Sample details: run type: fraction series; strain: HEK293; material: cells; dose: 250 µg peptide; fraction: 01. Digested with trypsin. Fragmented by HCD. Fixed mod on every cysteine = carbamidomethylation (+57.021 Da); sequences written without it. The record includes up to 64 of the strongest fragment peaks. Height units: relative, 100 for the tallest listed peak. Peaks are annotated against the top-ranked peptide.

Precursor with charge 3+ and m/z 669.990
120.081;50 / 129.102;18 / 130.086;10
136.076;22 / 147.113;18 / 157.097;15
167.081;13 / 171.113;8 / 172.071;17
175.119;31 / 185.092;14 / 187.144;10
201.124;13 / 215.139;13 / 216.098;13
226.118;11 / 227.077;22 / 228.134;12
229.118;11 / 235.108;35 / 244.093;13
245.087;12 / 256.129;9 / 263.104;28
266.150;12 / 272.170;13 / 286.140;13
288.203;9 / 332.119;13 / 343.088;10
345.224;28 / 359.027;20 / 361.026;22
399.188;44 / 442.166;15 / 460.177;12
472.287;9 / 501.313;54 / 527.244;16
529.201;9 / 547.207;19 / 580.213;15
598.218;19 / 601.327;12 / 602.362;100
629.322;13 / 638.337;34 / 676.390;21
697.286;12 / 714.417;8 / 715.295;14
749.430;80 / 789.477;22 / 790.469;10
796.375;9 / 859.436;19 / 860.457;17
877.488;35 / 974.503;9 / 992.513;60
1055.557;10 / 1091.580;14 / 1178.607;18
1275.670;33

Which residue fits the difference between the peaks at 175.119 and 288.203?
That is a gap of 113.084, so it matches leucine or isoleucine (L/I) (residue mass 113.084).

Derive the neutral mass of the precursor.
Applying (m/z − 1.00728) × 3 yields 2006.948 Da.

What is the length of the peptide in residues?
Number of residues: 20.

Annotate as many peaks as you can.
120.081: imm F, 129.102: int. GV-CO, 157.097: int. GV, 167.081: int. PS-H2O, 171.113: int. GI, 175.119: y1, 185.092: int. PS, 216.098: int. SQ, 227.077: b3-H2O, 244.093: int. DQ, 245.087: b3, 288.203: y2, 332.119: b4, 345.224: y3, 399.188: int. PSVD, 442.166: b5-H2O, 460.177: b5, 501.313: y5, 527.244: int. PSVDQ, 529.201: b6-H2O, 547.207: b6, 602.362: y6, 638.337: y12++, 715.295: b8-H2O, 749.430: y7, 860.457: y8-NH3, 877.488: y8, 974.503: y9-H2O, 992.513: y9, 1091.580: y10, 1178.607: y11, 1275.670: y12

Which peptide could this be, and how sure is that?
(carb)-GSGSQSSVPSVDQFTGVGIR
Reliability: very strong, 99%

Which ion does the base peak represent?
m/z 602.362 is y6: the last 6 residues (TGVGIR), charge 1+.